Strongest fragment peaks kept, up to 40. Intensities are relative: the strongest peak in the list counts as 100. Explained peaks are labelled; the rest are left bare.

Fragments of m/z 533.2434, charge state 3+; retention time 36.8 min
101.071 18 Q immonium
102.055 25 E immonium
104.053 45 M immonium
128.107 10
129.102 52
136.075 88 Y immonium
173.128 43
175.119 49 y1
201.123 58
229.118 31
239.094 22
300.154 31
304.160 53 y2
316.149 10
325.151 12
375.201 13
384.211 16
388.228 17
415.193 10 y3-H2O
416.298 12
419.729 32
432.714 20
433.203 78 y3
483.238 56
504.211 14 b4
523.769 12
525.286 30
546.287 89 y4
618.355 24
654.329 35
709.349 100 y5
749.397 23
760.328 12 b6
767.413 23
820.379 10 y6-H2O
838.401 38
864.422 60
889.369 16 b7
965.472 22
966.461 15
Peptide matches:
1. MKEDQQEYLEER - 98%
Mods: none | Theoretical neutral mass: 1596.7090 Da | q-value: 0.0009 | Neutral mass: 1596.708 Da | Specificity: one end was not made by the enzyme | Order not fixed by the main ion series: M1-D4

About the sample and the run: The sample is from Marchantia polymorpha. Sample details: run type: fraction series; material: thallus with rhizoids; pooled conditions: Tak-1, Tak-2, Mpfer-1, Mpmri-1; extract: strong cation exchange fractionation; fraction: SCX fraction 7. Digestion of the proteins employed trypsin. For these measurements the instrument was Q Exactive Plus and fragmentation was done by HCD.